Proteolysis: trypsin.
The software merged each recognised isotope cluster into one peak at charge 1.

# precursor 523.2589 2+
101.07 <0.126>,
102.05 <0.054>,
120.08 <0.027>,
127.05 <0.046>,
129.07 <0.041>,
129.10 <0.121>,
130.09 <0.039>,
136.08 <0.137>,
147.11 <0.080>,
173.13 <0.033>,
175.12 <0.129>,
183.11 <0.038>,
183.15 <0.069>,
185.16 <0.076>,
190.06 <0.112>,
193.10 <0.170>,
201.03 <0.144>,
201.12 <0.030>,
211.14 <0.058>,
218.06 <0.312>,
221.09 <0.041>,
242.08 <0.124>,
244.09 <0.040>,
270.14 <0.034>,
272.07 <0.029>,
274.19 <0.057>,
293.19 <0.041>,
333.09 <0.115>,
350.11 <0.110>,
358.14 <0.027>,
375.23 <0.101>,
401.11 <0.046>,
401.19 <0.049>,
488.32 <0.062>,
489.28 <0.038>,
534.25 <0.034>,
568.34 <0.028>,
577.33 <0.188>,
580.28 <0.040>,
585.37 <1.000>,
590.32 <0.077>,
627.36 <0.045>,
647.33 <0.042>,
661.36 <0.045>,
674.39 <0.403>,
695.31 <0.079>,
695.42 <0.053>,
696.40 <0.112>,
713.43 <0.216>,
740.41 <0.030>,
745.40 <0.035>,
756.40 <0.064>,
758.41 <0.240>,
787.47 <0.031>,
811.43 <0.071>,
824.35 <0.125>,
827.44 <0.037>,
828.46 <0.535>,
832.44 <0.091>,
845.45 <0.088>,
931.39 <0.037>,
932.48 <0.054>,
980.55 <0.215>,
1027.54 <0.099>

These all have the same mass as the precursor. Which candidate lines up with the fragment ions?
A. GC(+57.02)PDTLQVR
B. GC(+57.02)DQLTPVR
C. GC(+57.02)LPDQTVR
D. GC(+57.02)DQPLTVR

D (GC(+57.02)DQPLTVR). Matched b and y ions per candidate: 4 for A, 8 for B, 5 for C and 10 for D.

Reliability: almost certain
Fragment assignments:
  101.07 imm Q
  173.13 int TV-CO
  175.12 y1
  183.11 int TV-H2O
  183.15 int PL-CO
  190.06 a2
  201.12 int TV
  211.14 int PL
  218.06 b2
  244.09 int DQ
  274.19 y2
  293.19 y5^2
  333.09 b3
  375.23 y3
  488.32 y4
  568.34 y5-NH3
  585.37 y5
  695.42 y6-H2O
  696.40 y6-NH3
  713.43 y6
  811.43 y7-NH3
  828.46 y7